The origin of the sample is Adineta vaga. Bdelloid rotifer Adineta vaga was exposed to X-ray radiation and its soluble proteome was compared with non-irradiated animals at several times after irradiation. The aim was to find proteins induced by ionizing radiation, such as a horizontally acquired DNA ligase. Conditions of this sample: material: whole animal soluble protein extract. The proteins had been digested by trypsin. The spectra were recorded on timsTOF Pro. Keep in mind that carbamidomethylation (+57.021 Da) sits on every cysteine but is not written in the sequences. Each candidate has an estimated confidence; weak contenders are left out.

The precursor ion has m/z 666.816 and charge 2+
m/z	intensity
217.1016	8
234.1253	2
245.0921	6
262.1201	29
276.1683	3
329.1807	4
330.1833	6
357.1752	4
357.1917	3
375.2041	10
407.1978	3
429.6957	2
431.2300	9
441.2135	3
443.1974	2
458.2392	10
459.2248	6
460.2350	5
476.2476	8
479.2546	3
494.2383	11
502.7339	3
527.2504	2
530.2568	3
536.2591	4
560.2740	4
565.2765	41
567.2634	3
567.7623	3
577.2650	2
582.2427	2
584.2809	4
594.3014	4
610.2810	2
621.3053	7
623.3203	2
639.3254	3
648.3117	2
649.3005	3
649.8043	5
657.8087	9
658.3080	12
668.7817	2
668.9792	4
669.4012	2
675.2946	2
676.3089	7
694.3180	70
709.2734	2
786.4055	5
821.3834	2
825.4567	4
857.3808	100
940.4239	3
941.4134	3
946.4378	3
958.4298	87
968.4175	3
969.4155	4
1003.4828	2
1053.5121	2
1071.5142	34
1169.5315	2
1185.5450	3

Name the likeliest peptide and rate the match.
FNLTYEASMTR (very high, 99%)

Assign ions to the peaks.
a2 234.1253 | b2-NH3 245.0921 | b2 262.1201 | y2 276.1683 | int NLT 329.1807 | b3-H2O 357.1917 | b3 375.2041 | b4-H2O 458.2392 | b4-NH3 459.2248 | b4 476.2476 | y4 494.2383 | y9-H2O²⁺ 527.2504 | y9²⁺ 536.2591 | y5 565.2765 | y10-H2O²⁺ 584.2809 | b5-H2O 621.3053 | b5 639.3254 | parent-H2O²⁺ 657.8087 | parent-NH3²⁺ 658.3080 | y6-H2O 676.3089 | y6 694.3180 | b7-H2O 821.3834 | y7 857.3808 | y8-H2O 940.4239 | y8-NH3 941.4134 | y8 958.4298 | y9-H2O 1053.5121 | y9 1071.5142 | y10 1185.5450